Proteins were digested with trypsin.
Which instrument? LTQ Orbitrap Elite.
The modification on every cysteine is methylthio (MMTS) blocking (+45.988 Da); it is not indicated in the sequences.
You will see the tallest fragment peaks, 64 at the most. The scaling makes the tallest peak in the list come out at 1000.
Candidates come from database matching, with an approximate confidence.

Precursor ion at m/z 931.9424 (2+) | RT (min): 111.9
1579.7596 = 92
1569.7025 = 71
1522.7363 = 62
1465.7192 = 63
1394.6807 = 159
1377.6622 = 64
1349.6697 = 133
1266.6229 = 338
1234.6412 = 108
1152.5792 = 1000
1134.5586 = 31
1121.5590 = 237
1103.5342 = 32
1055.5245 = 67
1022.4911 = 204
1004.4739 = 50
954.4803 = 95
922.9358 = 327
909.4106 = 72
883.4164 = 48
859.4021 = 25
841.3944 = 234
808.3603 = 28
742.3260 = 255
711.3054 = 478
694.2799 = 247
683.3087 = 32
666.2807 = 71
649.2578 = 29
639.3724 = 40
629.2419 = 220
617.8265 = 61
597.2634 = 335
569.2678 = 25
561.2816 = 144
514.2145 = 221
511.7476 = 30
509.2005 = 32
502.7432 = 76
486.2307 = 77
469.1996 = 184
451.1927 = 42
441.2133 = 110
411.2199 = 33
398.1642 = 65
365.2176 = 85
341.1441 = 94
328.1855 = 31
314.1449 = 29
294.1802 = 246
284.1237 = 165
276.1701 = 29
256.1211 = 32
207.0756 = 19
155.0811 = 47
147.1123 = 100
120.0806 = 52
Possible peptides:
- PGEGGAQNPTLVIDCAFK, 99%
Modified residues: only the fixed ones
Elemental formula: C80H127N21O26S2
Calculated monoisotopic mass: 1861.8703 Da
Mass error: -0.0 ppm
Bond coverage: 17 of 17
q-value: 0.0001
Assigned peaks:
1579.7596 = 92 y15
1569.7025 = 71 b16
1522.7363 = 62 y14
1465.7192 = 63 y13
1394.6807 = 159 y12
1377.6622 = 64 y12-NH3
1349.6697 = 133 b14
1266.6229 = 338 y11
1234.6412 = 108 b13
1152.5792 = 1000 y10
1134.5586 = 31 y10-H2O
1121.5590 = 237 b12
1103.5342 = 32 ?
1055.5245 = 67 y9
1022.4911 = 204 b11
1004.4739 = 50 b11-H2O
954.4803 = 95 y8
922.9358 = 327 precursor-H2O 2+
909.4106 = 72 b10
883.4164 = 48 y17 2+
859.4021 = 25 ?
841.3944 = 234 y7
808.3603 = 28 b9
742.3260 = 255 y6
711.3054 = 478 b8
694.2799 = 247 b8-NH3
683.3087 = 32 a8
666.2807 = 71 ?
649.2578 = 29 ?
639.3724 = 40 int(PTLVID)
629.2419 = 220 y5
617.8265 = 61 ?
597.2634 = 335 b7
569.2678 = 25 a7
561.2816 = 144 ?
514.2145 = 221 y4
511.7476 = 30 ?
509.2005 = 32 ?
502.7432 = 76 ?
486.2307 = 77 ?
469.1996 = 184 b6
451.1927 = 42 b6-H2O
441.2133 = 110 ?
411.2199 = 33 ?
398.1642 = 65 b5
365.2176 = 85 y3
341.1441 = 94 b4
328.1855 = 31 int(VID)
314.1449 = 29 int(AQN)
294.1802 = 246 y2
284.1237 = 165 b3
276.1701 = 29 y2-H2O
256.1211 = 32 ?
207.0756 = 19 ?
155.0811 = 47 b2
147.1123 = 100 y1
120.0806 = 52 immonium F